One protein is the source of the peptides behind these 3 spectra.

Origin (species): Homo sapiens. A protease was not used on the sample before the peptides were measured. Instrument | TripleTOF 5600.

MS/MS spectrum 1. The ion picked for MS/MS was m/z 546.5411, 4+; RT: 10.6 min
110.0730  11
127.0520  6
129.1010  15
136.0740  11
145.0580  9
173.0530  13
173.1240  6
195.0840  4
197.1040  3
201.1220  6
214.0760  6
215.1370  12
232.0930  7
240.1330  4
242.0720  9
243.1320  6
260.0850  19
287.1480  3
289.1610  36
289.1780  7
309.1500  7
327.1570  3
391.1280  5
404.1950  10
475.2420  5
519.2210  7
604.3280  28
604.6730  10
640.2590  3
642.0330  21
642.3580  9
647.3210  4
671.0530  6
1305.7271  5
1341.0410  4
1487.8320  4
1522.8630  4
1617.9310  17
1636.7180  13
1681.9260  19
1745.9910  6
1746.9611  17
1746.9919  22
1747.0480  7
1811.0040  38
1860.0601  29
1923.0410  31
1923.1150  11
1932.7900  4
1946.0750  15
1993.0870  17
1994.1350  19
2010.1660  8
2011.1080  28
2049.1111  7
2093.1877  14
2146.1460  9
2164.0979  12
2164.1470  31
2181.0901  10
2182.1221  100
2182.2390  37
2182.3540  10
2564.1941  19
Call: DGSLELM[Oxidation]VHRRLLKDDGRG, 0.99
Fragment ions: 1811.00 y_15; 289.16 y_3; 1860.06 y_16-CH4SO; 604.33 y_15+++; 2011.11 y_17; 1746.99 y_15-CH4SO; 642.03 y_16+++; 1681.93 y_14; 1994.14 y_17-NH3; 260.09 b_3; 1993.09 y_17-H2O; 1617.93 y_14-CH4SO; 173.05 b_2; 110.07 Imm-H; 404.20 y_4; 604.67 y_15+++ isotope; 145.06 a_2; 642.36 y_16+++ isotope; 242.07 b_3-H2O; 519.22 y_5; 232.09 a_3; 671.05 y_17+++; 1305.73 y_11-NH3; 475.24 b_12+++; 647.32 y_6

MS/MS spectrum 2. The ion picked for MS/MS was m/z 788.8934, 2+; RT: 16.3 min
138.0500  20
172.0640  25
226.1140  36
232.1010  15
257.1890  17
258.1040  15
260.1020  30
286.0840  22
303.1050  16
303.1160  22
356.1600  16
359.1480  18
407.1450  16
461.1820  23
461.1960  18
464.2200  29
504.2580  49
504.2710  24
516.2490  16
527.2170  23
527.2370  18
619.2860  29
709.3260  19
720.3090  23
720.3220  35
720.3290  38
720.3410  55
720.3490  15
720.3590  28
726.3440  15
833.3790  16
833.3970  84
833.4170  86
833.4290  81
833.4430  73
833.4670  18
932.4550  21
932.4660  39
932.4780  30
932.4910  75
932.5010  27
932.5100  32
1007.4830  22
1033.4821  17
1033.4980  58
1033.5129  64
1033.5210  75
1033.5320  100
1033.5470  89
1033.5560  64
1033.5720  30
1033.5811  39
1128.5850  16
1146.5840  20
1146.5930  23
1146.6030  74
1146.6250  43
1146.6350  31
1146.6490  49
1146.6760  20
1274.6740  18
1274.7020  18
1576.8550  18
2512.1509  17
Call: GNMQLTVLTDRSQGG, 0.99
Fragment ions: 1033.53 y_10; 833.42 y_8; 1146.60 y_11; 504.26 y_5; 720.33 y_7; 932.48 y_9; 619.29 y_6; 303.12 b_3; 286.08 b_3-NH3; 1274.67 y_12; 527.24 b_5-NH3; 1128.59 y_11-H2O; 726.34 b_7-H2O

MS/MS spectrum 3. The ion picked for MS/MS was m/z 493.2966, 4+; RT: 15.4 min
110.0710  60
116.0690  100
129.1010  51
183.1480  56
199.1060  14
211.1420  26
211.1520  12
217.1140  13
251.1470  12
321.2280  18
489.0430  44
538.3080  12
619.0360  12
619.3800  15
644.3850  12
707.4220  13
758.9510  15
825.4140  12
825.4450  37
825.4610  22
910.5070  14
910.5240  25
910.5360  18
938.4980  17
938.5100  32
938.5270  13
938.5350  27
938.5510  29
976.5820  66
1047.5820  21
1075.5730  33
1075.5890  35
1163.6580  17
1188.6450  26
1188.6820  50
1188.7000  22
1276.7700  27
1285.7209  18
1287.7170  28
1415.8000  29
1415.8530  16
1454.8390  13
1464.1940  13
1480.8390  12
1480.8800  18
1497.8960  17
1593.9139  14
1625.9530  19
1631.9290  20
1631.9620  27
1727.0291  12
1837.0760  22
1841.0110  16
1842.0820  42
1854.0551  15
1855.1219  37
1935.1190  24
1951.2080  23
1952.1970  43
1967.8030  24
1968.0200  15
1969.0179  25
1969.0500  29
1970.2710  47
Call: KPLPVSRWAQIHLVKTP, 0.99
Fragment ions: 116.07 y_1; 110.07 Imm-H; 489.04 precursor-NH3++++; 1842.08 y_16; 1855.12 b_16; 1276.77 b_11; 1837.08 b_16-H2O; 1631.93 y_14; 1625.95 b_14; 321.23 b_3-H2O; 1163.66 b_10; 619.38 b_16+++ isotope; 758.95 y_13-H2O++; 199.11 y_2-H2O; 217.11 y_2; 707.42 b_12++; 619.04 b_16+++; 1727.03 y_15-H2O

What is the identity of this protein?
Lysosomal alpha-mannosidase (MAN2B1, O00754).

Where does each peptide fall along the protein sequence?
KPLPVSRWAQIHLVKTP (668-684), GNMQLTVLTDRSQGG (787-801), DGSLELMVHRRLLKDDGRG (806-824).

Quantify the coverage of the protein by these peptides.
51 of 1011 residues, which is 5%.